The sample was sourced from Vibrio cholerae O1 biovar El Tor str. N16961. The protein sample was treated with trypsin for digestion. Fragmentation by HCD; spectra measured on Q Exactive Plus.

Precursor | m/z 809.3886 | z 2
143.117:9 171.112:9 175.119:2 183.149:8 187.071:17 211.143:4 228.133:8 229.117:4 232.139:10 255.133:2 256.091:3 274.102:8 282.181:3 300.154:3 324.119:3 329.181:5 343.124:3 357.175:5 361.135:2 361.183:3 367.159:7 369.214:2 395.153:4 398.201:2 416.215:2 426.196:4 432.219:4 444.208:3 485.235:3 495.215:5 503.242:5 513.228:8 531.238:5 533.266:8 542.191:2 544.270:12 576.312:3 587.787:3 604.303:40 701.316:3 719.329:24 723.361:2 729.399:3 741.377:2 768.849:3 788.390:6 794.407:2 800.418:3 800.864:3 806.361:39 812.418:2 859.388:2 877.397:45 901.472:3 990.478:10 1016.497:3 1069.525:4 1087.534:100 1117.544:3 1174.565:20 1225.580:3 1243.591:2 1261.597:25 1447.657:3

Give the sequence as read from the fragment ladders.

The precursor ion (m/z 809.3886, charge 2+) has a neutral mass of 1616.763 Da.

Series: y; read from: C-terminus; start: water plus a proton (19.018):
y1 175.119: +156.101 = R
y2 232.139: +57.020 = G
y3 361.183: +129.044 = E
y4 432.219: +71.036 = A
y5 533.266: +101.047 = T
y6 604.303: +71.037 = A
y7 719.329: +115.026 = a gap consistent with D
y8 806.361: +87.032 = S
y9 877.397: +71.036 = A
y10 990.478: +113.081 = L/I
y11 1087.534: +97.056 = P
y12 1174.565: +87.031 = S
y13 1261.597: +87.032 = S
y? 1447.657: +186.060 = a gap, perhaps W, or A + D, or E + G
From the end of the y ladder to the whole peptide (MH+): 170.11 = a gap, perhaps A + V, or G + L/I

Starting from a proton (1.007), the b series reads from the N-terminus:
b2 171.112: +170.105 = a gap, perhaps A + V, or G + L/I
b3 228.133: +57.021 = G
b4 357.175: +129.042 = E
b5 444.208: +87.033 = S
b6 531.238: +87.030 = S
b8 741.377: +210.139 = a gap, perhaps L/I + P
b9 812.418: +71.041 = A

That gives <170.105>GESSPLAS<115.026>ATAEGR; these steps do not settle the rest. L is written for L/I.

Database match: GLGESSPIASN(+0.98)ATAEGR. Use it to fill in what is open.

170.105 = GL (calculated 170.106)
115.026 = N(+0.98) (calculated 115.027)
Peptide mass: 1616.764 Da (calculated).

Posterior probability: 0.99
Labelled peaks: 175.119 (y1), 232.139 (y2), 361.183 (y3), 432.219 (y4), 533.266 (y5), 604.303 (y6), 719.329 (y7), 806.361 (y8), 877.397 (y9), 990.478 (y10), 1087.534 (y11), 544.270 (y11^2), 1174.565 (y12), 587.787 (y12^2), 1261.597 (y13), 1447.657 (y15), 171.112 (b2), 228.133 (b3), 357.175 (b4), 444.208 (b5), 531.238 (b6), 741.377 (b8), 812.418 (b9), 701.316 (y7-18), 859.388 (y9-18), 1069.525 (y11-18), 1243.591 (y13-18), 426.196 (b5-18), 513.228 (b6-18), 723.361 (b8-18), 794.407 (b9-18), 143.117 (a2), 329.181 (a4), 416.215 (a5), 503.242 (a6), 183.149 (int. PI-28), 187.071 (int. GE), 211.143 (int. PI), 256.091 (int. GES-18), 274.102 (int. GES), 282.181 (int. PIA), 300.154 (int. LGE), 361.135 (int. GESS), 369.214 (int. SPIA)